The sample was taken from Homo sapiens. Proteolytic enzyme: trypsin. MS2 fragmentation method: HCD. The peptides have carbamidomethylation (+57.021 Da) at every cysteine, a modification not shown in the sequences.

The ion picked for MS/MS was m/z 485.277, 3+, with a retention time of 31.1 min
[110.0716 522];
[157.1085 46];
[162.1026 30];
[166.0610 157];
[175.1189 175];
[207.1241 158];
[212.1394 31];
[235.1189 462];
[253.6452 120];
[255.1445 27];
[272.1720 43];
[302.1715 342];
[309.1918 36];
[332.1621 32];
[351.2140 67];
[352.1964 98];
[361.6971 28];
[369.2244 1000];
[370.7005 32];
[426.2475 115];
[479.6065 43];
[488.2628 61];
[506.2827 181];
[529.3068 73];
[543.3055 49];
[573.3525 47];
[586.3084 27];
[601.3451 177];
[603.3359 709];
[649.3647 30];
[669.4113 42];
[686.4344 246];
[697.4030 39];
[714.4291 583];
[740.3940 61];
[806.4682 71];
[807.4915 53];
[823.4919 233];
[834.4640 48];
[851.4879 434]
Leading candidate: RPYALLHPHPPR
Probability correct: 0.99
Mods: none
Calculated monoisotopic mass: 1452.8102 Da
Explained intensity: 92%
Precursor neutral mass: 1452.809 Da
Marked peaks: 175.12: y1, 272.17: y2, 369.22: y3, 506.28: y4, 253.65: y4^2, 603.34: y5, 302.17: y5^2, 740.39: y6, 370.70: y6^2, 649.36: y11^2, 488.26: b4, 601.35: b5, 714.43: b6, 851.49: b7, 426.25: b7^2, 543.31: b9^2, 157.11: y1-18, 255.14: y2-17, 351.21: y3-18, 352.20: y3-17, 586.31: y5-17, 697.40: b6-17, 834.46: b7-17, 573.35: a5, 686.43: a6, 823.49: a7, 479.61: prec-17^3, 207.12: int(HP-28), 235.12: int(HP), 332.16: int(PYA), 110.07: immonium H